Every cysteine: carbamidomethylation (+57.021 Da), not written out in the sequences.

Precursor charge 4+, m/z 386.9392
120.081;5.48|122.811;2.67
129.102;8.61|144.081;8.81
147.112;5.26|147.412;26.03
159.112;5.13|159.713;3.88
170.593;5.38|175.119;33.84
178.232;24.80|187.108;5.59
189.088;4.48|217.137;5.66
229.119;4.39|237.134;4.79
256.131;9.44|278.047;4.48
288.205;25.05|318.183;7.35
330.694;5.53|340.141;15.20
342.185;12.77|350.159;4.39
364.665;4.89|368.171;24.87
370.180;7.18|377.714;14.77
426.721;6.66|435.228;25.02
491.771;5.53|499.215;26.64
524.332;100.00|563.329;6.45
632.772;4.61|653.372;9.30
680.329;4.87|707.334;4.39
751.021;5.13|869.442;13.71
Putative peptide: MFHM(+15.99)LDTEHVLR (low) or M(+15.99)FHMLDTEHVLR (low)
Protein: TIP41-like protein (LOC113508434, A0A7E5X4F0); Location: 218-229
What each peak is for the leading candidate:
120.081: immonium F
175.119: y1+
229.119: int LD
237.134: int HV
288.205: y2+
318.183: y5-H2O++
377.714: y6++
426.721: y7-NH3++
435.228: y7++
491.771: y8++
499.215: b4-CH4SO+
524.332: y4+
653.372: y5+
869.442: y7+

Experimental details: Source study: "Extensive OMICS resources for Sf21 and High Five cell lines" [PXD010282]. Species listed for the study: Spodoptera frugiperda and Trichoplusia ni. Recorded for this sample: strain: High Five; material: cells; extract: tryptic peptides, high pH reversed-phase prefractionated; method: MaxQuant Andromeda peak list, HCD FTMS. The digesting enzyme was trypsin. The software merged each recognised isotope cluster into one peak at charge 1.